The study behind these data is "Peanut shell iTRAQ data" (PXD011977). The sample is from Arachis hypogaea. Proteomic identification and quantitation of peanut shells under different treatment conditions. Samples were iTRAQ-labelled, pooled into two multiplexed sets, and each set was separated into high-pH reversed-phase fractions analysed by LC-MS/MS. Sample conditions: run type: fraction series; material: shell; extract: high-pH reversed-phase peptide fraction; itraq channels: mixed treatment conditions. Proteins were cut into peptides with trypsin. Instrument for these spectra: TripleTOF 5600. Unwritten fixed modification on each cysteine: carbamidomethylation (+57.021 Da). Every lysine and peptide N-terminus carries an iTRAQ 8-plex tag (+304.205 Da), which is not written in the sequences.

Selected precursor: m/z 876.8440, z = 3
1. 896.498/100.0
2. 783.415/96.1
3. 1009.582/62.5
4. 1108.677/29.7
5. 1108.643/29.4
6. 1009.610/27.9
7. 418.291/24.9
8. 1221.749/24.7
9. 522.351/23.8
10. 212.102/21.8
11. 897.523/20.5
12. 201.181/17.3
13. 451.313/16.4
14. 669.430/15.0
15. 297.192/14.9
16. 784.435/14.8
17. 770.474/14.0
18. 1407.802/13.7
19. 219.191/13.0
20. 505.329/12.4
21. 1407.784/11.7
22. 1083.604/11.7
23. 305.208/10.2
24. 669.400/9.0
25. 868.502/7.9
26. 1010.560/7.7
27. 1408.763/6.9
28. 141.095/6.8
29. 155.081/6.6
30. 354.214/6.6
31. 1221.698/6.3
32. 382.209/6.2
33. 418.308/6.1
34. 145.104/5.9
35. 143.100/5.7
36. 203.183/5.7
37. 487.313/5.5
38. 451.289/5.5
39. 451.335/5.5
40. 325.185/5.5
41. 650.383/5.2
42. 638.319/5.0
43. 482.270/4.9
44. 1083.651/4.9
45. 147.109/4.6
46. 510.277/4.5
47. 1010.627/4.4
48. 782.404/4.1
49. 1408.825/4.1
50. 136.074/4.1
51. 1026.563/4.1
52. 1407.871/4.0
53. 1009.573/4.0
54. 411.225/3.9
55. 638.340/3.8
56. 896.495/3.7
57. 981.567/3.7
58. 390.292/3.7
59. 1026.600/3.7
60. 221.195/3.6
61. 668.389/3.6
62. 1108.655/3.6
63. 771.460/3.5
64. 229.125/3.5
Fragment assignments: y1+ 451.313; y2+ 522.351; y3+ 669.430; y4+ 770.474; y7+ 1026.600; y8+ 1083.604; y12+ 1407.784; b1+ 418.291; b2+ 505.329; b3+ 668.389; b4+ 783.415; b5+ 896.498; b6+ 1009.582; b7+ 1108.655; b8+ 1221.749; y7-NH3+ 1009.573; b2-H2O+ 487.313; b3-H2O+ 650.383; a5+ 868.502; int. PG 155.081; int. PGG 212.102; int. LPGG 325.185; int. PGGLG 382.209; immonium Y 136.074
Putative peptide: LSYDLIVLPGGLGGAQTFAK
Confidence: confident, 99%
Modified residues: only the fixed ones | Formula: C108[13C]14H198N28[15N]2O33 | Calculated mass: 2627.5148 Da | Error: -1.8 ppm | Share of listed intensity explained: 59% | Bond coverage: 14 of 19 | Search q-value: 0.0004 | Measured neutral mass: 2627.510 Da | Stretches of unproven order: P9-L12, G14-Q16